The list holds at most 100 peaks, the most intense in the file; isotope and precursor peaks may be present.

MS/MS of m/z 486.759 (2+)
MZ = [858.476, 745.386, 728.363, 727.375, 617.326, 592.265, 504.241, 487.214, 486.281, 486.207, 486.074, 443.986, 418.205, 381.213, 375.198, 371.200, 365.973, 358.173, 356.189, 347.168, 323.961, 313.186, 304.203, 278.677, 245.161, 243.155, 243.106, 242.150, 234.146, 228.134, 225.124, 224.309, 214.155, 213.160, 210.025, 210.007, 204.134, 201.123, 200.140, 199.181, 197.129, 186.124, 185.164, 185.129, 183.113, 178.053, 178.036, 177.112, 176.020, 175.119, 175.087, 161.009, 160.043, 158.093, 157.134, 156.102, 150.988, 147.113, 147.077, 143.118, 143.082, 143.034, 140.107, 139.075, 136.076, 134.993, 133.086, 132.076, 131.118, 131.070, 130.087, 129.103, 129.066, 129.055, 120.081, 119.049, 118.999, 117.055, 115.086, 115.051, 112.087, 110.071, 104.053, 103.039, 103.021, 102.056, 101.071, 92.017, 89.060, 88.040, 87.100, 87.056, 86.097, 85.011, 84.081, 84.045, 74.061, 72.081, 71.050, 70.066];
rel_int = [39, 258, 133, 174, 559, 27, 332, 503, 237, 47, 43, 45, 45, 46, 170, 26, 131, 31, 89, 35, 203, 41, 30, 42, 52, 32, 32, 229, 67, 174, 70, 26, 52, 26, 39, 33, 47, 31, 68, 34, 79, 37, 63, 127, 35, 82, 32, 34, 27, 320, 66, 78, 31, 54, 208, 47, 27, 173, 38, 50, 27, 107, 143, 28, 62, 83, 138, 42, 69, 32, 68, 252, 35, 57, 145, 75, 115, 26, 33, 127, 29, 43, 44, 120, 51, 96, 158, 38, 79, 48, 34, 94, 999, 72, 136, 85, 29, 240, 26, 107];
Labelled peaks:
| m/z | ion |
|---|---|
| 175.119 | y1 +R |
| 375.198 | y3 +AE |
| 504.241 | y4 +E |
| 617.326 | y5 +L |
| 745.386 | y6 +Q |
| 858.476 | y7 +L |
| 115.051 | b1 +[Carbamyl]-A |
| 228.134 | b2 +L |
| 356.189 | b3 +Q |
| 158.093 | y1-17 |
| 358.173 | y3-17 |
| 727.375 | y6-18 |
| 728.363 | y6-17 |
| 87.056 | a1 |
| 200.140 | a2 |
| 84.045 | Imm-E-18 |
| 86.097 | Imm-L/I |
| 101.071 | Imm-Q |
| 102.056 | Imm-E |
| 112.087 | Imm-R-17 |
| 87.100 | Imm-L/I M+1 |
Proposed sequence: [Carbamyl]-ALQLEAER
How sure: strong
Mods: carbamylation on the N-terminus
Molecular formula: C40H69N13O15
Monoisotopic mass: 971.5036 Da
Share of listed intensity explained: 40%
Backbone bonds with an ion: 6 of 7
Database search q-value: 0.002
Protein's organism: Saccharomyces cerevisiae
Residues the ladder does not order: A6-E7

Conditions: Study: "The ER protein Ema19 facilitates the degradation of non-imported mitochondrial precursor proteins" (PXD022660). Organisms in this study: Chlamydomonas reinhardtii and Saccharomyces cerevisiae. Sample conditions: material: cell lysate; medium: full medium with 2% glucose; extract: GFP-Trap co-immunoprecipitation, on-bead tryptic digest. Enzyme: trypsin. Acquisition instrument: Q Exactive HF. Fragment m/z values are singly charged equivalents where a charge could be assigned, and as recorded otherwise.